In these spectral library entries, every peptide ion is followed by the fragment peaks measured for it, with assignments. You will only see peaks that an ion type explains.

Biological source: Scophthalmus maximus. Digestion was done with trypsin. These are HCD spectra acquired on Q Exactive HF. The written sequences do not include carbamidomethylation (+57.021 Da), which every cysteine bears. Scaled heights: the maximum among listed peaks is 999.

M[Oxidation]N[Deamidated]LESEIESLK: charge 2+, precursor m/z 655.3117
129.102	209	y1-H2O
130.086	127	y1-NH3
147.113	329	y1
199.071	150	b2-CH4SO
245.058	65	b2-H2O
260.197	91	y2
263.070	760	b2
312.154	180	b3-CH4SO
347.230	233	y3
348.157	73	a3
358.147	65	b3-H2O
376.154	575	b3
441.195	82	b4-CH4SO
476.272	261	y4
487.186	45	b4-H2O
505.197	108	b4
528.229	50	b5-CH4SO
589.357	160	y5
623.315	312	parent-CH4SO++
646.805	149	parent-NH3++
657.270	45	b6-CH4SO
718.400	221	y6
787.415	40	y7-H2O
805.430	907	y7
916.462	204	y8-H2O
934.473	999	y8
1047.558	539	y9
1162.586	218	y10
Confidence: 99%

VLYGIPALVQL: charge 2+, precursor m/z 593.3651
132.102	345	y1
136.076	273	immonium Y
169.098	236	int. PA
185.165	906	a2
213.160	667	b2
228.135	385	int. VQ
242.150	999	y2-H2O
243.133	707	y2-NH3
260.160	644	y2
282.182	828	int. IPA
334.176	212	int. LYG
376.219	129	b3
381.250	627	int. PALV
433.244	577	b4
509.308	373	int. PALVQ
518.330	314	a5
546.327	360	b5
640.403	698	y6
714.419	602	b7
Confidence: 99%

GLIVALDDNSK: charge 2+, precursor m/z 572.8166
129.102	162	y1-H2O
130.086	91	y1-NH3
143.118	307	a2
147.113	221	y1
171.113	290	b2
234.144	45	y2
284.197	536	b3
348.187	82	y3
383.268	58	b4
463.214	150	y4
563.804	46	parent-H2O++
578.242	214	y5
691.325	427	y6
762.362	999	y7
861.432	767	y8
974.517	133	y9
Confidence: 99%

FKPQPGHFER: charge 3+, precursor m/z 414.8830
110.071	236	immonium H
112.087	155	immonium R-NH3
120.081	240	immonium F
175.119	226	y1
226.119	420	y3++
276.170	64	b2
323.164	86	y5++
365.861	41	y9+++
371.684	155	y6++
396.708	92	b7++
427.200	75	y7-NH3++
484.243	235	y8++
548.284	50	y9++
742.361	999	y6
Confidence: 90%

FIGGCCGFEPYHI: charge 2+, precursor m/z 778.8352
110.071	186	immonium H
120.081	524	immonium F
133.043	94	immonium C(cam)
136.076	135	immonium Y
228.134	31	int. IGG
233.165	999	a2
261.125	18	int. PY
261.159	223	b2
269.161	247	y2
275.081	78	int. GGC
318.183	65	b3
398.184	46	int. PYH
432.225	28	y3
435.110	24	int. GGCC
511.266	36	y4-H2O
529.277	454	y4
591.738	41	y9++
640.310	95	y5-H2O
648.764	30	y11++
658.319	86	y5
705.304	68	y12++
805.391	64	y6
862.410	212	y7
1022.439	195	y8
1182.477	87	y9
1239.488	120	y10
1278.500	49	y11-H2O
1296.513	866	y11
Confidence: 99%